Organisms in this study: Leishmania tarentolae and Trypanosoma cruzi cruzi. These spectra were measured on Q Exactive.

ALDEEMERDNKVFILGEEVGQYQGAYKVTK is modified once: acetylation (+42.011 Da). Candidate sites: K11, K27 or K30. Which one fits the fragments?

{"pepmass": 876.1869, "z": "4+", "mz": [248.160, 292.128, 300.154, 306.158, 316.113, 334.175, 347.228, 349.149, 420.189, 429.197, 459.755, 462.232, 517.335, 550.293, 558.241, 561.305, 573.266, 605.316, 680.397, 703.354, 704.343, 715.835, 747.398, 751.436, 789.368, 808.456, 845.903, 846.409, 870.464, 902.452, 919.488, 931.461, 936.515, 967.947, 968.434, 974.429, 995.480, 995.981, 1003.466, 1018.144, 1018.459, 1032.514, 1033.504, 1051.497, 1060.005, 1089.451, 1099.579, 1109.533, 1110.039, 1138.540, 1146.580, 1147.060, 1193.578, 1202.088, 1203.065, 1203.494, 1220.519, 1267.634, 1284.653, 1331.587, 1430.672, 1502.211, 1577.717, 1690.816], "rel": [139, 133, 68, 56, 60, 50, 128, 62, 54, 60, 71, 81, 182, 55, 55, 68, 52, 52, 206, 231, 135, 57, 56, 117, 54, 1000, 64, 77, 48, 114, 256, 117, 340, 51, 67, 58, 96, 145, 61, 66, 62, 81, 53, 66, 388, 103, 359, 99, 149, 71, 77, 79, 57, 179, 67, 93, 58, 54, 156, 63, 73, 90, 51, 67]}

Compatible with y2 at 248.160 and y3 at 347.228: K27. Not compatible: K30. The signal assigned to y7 at 808.456, b18^2+ at 1060.005 and y9 at 1099.579 is compatible with K27 and not with K11. site: K27 | peptide: ALDEEMERDNKVFILGEEVGQYQGAYK(+42.01)VTK.

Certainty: 0.99
Explained peaks: {"y2": 248.16, "int QY": 292.13, "b3": 300.15, "int GEE": 316.11, "int YK(+42.01)": 334.18, "y3": 347.23, "int GQY": 349.15, "int QYQ": 420.19, "b4": 429.20, "y8-H2O^2+": 459.76, "int GAYK(+42.01)": 462.23, "y4": 517.34, "y9^2+": 550.29, "b5": 558.24, "y10-H2O^2+": 605.32, "y5": 680.40, "b12^2+": 715.84, "y6": 751.44, "b13^2+": 789.37, "y7": 808.46, "b14^2+": 845.90, "b14^2+ iso1": 846.41, "b15^2+": 902.45, "y8-NH3": 919.49, "y8": 936.52, "b8": 974.43, "b17^2+": 995.48, "b17^2+ iso1": 995.98, "b18-NH3^2+": 1051.50, "b18^2+": 1060.01, "b9": 1089.45, "y9": 1099.58, "b19^2+": 1109.53, "b19^2+ iso1": 1110.04, "b21-NH3^2+": 1193.58, "b21^2+": 1202.09, "b10": 1203.49, "y11-NH3": 1267.63, "y11": 1284.65, "b11": 1331.59, "b12": 1430.67, "b13": 1577.72, "b14": 1690.82}